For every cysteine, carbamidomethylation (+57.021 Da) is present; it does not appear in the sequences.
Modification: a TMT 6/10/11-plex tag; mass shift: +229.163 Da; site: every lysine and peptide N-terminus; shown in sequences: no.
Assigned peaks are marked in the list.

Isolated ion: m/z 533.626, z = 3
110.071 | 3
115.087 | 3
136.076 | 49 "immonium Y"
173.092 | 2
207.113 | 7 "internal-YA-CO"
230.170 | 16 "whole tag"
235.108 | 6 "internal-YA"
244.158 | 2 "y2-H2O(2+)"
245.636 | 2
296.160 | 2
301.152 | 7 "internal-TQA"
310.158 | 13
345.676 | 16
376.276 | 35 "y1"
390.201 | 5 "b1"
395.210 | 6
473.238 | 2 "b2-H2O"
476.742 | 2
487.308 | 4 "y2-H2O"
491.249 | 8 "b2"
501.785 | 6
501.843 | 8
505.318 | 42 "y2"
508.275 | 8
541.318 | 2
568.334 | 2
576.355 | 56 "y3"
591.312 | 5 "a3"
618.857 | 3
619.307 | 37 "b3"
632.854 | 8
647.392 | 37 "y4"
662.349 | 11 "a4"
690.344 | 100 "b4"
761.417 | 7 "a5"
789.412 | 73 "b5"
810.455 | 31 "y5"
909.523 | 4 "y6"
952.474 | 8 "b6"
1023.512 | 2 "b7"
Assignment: CTQAVYAAEK (0.99)
PTMs: only the fixed ones
Explained intensity: 87%
Bonds covered: 9 of 9
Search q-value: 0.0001
From protein: Cysteine and glycine-rich protein 1 (CSRP1, A0ABI7W8H2)
Species: Felis catus
Precursor neutral mass: 1597.856 Da

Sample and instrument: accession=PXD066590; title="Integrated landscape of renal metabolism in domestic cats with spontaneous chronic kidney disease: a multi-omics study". The sample originates from Felis catus. The sample: material: kidney medulla. Peptides were generated by digestion with trypsin. The mass spectrometer used for acquisition was Orbitrap Fusion Lumos.